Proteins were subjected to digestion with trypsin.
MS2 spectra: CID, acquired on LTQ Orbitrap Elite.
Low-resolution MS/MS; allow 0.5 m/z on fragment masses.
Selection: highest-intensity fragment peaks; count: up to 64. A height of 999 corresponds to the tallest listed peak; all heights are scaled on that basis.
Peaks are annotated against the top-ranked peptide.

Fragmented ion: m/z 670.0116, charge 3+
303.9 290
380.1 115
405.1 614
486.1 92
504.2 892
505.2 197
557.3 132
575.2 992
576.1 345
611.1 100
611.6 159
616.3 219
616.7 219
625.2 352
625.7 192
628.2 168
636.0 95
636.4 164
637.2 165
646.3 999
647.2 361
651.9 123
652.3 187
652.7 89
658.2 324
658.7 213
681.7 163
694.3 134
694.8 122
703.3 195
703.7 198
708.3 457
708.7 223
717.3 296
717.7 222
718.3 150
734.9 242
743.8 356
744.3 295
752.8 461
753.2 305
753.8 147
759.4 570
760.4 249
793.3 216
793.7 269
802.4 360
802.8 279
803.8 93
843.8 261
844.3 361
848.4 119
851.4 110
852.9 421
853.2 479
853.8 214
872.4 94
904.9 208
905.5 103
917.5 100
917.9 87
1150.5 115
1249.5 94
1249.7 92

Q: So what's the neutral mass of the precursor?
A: Take the m/z, subtract 1.00728, multiply what remains by 3, and you get 2007.013 Da.

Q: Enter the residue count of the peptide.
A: Residue count: 18.

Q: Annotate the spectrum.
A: y6 = 646.3 | y5 = 575.2 | y4 = 504.2 | y3 = 405.1 | y7 = 759.4 | b16++ = 853.2 | b14++ = 752.8 | b13-H2O++ or a6 = 708.3 | y6 isotope = 647.2 | b15++ = 802.4 | b14-H2O++ = 743.8 | b11++ = 625.2 | y5 isotope = 576.1 | b13++ = 717.3 | y2 = 303.9 | b16-H2O++ = 843.8 | y7 isotope = 760.4 | b11-H2O++ = 616.3 | b15-H2O++ = 793.3 | y4 isotope = 505.2 | b5 = 637.2 | b12++ = 681.7 | y7++ = 380.1 | b7 = 851.4 | b17++ = 917.5 | b11 = 1249.5 | y8 = 872.4

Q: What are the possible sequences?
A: {"EKDYTVDVDAILAAVTER": "99%"}

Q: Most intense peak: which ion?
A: What appears at m/z 646.3 is y6, namely the last 6 residues (AAVTER), charge 1+.

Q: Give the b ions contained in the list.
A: b5, b7, b11, b12, b13, b14, b15, b16 and b17.

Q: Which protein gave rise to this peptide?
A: Histidinol-phosphate aminotransferase (hisC, A0A154IM51, Rhizobium leguminosarum), residues 136 to 153; it is shared, with other genes numbering 1.

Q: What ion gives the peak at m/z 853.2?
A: At m/z 853.2: b16++, corresponding to the first 16 residues (EKDYTVDVDAILAAVT), charge 2+.